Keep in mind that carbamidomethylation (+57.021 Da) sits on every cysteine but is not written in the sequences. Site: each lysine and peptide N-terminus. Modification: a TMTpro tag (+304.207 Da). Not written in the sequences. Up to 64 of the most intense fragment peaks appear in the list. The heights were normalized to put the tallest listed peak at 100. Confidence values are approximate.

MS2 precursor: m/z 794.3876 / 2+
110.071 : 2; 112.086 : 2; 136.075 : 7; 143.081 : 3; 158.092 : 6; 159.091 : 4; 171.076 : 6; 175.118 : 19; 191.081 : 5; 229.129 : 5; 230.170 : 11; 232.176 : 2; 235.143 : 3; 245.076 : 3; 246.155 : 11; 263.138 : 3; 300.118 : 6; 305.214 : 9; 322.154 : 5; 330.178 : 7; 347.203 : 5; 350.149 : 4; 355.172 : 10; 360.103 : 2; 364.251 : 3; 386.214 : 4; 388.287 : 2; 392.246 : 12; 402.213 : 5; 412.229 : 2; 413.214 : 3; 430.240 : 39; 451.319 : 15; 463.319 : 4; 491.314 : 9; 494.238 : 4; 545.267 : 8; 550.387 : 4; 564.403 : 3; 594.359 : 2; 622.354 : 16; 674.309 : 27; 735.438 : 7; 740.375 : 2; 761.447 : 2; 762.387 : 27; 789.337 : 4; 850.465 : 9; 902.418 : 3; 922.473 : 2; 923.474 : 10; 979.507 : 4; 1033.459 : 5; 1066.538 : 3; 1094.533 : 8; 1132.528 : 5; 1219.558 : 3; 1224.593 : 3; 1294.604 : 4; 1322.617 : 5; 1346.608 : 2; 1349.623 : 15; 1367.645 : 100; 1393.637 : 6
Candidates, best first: {"SVMIDEDM[Oxidation]TAR": "99%"}
Modified residues: oxidation on M8
Molecular formula: C58[13C]7H111N15[15N]2O24S2
Calculated mass: 1586.7605 Da
Backbone bonds with an ion: 10 of 10
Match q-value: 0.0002
Species: Mus musculus
Measured neutral mass: 1586.761 Da
Stretches of unproven order: none
Peak annotations: 112.09 imm. R-NH3 | 158.09 y1-NH3 | 175.12 y1 | 229.13 y2-NH3 | 246.16 y2 | 305.21 intact tag | 330.18 y3-NH3 | 347.20 y3 | 360.10 int(DED) | 364.25 a1 | 392.25 b1 | 430.24 y4-CH4SO | 463.32 a2 | 491.31 b2 | 494.24 y4 | 545.27 y5-CH4SO | 594.36 a3 | 622.35 b3 | 674.31 y6-CH4SO | 735.44 b4 | 762.39 p-CH4SO^2 | 789.34 y7-CH4SO | 850.47 b5 | 902.42 y8-CH4SO | 979.51 b6 | 1033.46 y9-CH4SO | 1066.54 a7 | 1094.53 b7 | 1132.53 y10-CH4SO

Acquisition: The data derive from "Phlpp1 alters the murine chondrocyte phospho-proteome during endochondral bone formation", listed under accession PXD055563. Species of origin: Mus musculus. The peptides come from proteins digested with trypsin. Analysis was carried out on Orbitrap Fusion Lumos.